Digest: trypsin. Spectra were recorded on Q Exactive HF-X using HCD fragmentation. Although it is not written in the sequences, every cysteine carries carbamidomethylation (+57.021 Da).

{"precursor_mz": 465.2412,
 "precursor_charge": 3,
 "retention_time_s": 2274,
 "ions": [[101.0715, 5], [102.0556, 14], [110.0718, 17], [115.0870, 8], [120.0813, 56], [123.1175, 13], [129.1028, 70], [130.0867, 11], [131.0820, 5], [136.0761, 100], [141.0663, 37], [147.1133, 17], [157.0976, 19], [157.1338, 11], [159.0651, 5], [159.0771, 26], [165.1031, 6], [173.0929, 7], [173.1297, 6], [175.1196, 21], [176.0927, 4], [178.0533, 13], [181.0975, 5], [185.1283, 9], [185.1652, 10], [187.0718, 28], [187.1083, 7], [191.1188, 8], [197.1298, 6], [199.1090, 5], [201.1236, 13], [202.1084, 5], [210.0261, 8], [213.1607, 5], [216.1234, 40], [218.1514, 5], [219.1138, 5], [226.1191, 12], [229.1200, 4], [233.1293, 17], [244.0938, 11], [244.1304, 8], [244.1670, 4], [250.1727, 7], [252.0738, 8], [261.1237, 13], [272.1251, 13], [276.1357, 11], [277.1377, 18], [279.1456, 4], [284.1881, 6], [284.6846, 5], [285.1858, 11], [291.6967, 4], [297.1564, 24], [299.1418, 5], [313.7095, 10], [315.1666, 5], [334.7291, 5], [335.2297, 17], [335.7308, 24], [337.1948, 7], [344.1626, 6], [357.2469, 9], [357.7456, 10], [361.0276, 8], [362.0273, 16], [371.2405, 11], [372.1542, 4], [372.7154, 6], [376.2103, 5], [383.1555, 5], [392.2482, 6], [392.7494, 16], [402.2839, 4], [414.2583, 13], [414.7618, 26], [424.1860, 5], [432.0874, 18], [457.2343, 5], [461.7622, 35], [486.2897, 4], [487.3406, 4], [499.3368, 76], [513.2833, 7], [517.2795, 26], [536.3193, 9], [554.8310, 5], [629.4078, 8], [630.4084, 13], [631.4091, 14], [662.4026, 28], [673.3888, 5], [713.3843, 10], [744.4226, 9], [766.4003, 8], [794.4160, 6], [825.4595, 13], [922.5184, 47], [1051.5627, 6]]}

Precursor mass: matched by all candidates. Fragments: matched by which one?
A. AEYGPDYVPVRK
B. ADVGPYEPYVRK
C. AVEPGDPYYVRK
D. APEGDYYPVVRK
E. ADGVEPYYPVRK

E = ADGVEPYYPVRK. Series b and y, matched ions: 4 for A, 5 for B, 3 for C, 2 for D and 11 for E.

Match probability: 0.99
Ions assigned:
147.1133  y1
402.2839  y3
499.3368  y4
250.1727  y4^2+
662.4026  y5
825.4595  y6
922.5184  y7
461.7622  y7^2+
1051.5627  y8
187.0718  b2
244.0938  b3
129.1028  y1-18
130.0867  y1-17
517.2795  y8-18^2+
159.0771  a2
272.1251  int DGV
424.1860  int PYY
102.0556  imm E
136.0761  imm Y